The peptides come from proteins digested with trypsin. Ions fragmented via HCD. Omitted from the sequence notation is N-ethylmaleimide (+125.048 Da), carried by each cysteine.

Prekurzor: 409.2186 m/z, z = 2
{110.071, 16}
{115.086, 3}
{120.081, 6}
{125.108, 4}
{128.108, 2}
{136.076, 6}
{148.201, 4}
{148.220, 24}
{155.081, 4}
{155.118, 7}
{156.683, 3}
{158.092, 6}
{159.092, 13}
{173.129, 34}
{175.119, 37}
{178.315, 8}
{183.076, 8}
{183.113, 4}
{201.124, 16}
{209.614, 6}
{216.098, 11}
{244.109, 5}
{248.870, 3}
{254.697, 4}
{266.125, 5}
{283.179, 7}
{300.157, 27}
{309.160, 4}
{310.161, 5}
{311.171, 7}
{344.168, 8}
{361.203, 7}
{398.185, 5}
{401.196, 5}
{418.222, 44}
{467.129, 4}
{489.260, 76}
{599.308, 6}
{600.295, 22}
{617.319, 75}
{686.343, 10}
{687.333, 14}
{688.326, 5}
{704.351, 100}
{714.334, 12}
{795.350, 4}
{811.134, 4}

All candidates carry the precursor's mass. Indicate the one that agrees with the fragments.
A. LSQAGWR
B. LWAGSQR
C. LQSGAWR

The peptide is LSQAGWR (A).

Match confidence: near certain
Identified fragments: y1 = 175.119; y2 = 361.203; y3 = 418.222; y4 = 489.260; y5 = 617.319; y5^2+ = 309.160; y6 = 704.351; b2 = 201.124; y1-NH3 = 158.092; y2-NH3 = 344.168; y3-NH3 = 401.196; y5-NH3 = 600.295; y6-H2O = 686.343; y6-NH3 = 687.333; b2-H2O = 183.113; b3-H2O = 311.171; a2 = 173.129; internal SQ = 216.098; internal GW = 244.109; imm(W) = 159.092